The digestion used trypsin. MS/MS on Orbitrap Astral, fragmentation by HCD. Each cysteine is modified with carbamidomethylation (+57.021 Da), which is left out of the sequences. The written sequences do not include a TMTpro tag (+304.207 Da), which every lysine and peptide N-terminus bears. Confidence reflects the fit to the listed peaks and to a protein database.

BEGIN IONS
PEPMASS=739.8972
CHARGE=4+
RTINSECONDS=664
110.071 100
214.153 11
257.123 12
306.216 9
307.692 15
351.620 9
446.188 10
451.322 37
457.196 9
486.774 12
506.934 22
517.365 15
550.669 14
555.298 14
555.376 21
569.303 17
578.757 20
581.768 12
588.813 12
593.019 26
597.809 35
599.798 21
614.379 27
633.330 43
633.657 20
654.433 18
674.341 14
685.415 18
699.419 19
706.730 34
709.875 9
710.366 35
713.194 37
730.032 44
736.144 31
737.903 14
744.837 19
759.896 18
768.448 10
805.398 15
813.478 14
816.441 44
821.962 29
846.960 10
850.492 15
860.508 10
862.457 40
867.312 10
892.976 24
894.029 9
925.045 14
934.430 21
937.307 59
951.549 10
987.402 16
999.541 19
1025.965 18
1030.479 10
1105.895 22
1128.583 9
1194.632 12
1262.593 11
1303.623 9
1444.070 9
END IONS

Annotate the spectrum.
451.322 → y1
614.379 → y2
307.692 → y2 2+
685.415 → y3
813.478 → y4
517.365 → b2
654.433 → b3
569.303 → b6 2+
1194.632 → b7
597.809 → b7 2+
633.330 → b8 2+
710.366 → b10 2+
759.896 → b11 2+
506.934 → b11 3+
816.441 → b12 2+
588.813 → b7-H2O 2+
110.071 → imm H

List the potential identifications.
1. LVHWCHGAPGVIHMLMQAYK: 99%

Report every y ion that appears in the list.
y1, y2, y3 and y4.

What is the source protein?
LanC-like protein 2 (LANCL2, Q9NS86), residues 317 to 336.

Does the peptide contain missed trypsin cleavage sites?
None present.